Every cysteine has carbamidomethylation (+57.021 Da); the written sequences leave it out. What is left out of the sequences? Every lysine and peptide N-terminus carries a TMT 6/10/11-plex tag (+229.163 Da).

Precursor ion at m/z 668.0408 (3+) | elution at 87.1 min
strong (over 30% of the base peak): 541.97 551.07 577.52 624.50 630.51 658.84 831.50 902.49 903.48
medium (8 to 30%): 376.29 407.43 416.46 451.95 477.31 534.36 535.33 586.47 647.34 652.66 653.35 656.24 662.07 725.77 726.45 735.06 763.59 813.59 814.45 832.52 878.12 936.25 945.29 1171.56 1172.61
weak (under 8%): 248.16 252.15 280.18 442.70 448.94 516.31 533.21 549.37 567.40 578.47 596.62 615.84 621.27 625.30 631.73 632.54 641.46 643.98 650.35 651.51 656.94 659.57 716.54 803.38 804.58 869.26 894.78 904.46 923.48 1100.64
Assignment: TEDDLVPTAPSLGTK
Estimated probability: 98%
Could also be: none in contention
Mods: only the fixed ones; Monoisotopic mass: 2001.1036 Da; Bonds covered: 8 of 14; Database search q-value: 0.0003; Protein: Dual adapter for phosphotyrosine and 3-phosphotyrosine and 3-phosphoinositide (DAPP1, Q9UN19); Protein positions: 153-167; Species: Homo sapiens
What each peak is:
y_1	376.29
y_2	477.31
y_3	534.36
y_4	647.34
y_6	831.50
y_6^2	416.46
y_7^2	451.95
y_11^2	656.94
b_5	803.38
b_9	1171.56
b_9^2	586.47
b_12^2	735.06
b_13^2	763.59
y_3-H2O	516.31
y_5-H2O	716.54
b_9-H2O^2	577.52
b_8-H2O^2 or y_9-H2O^2	541.97
y_9^2 or b_8^2	551.07
b_6 or y_7	902.49
precursor-H2O^3	662.07
y_3 M+1	535.33
y_6 M+1	832.52
b_9 M+1	1172.61

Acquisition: Organism(s): Homo sapiens. Sample details: fraction: 18. Protein digestion was performed with trypsin. How were the spectra acquired? On Orbitrap Fusion Lumos, using CID. Fragment tolerance: 0.5 m/z.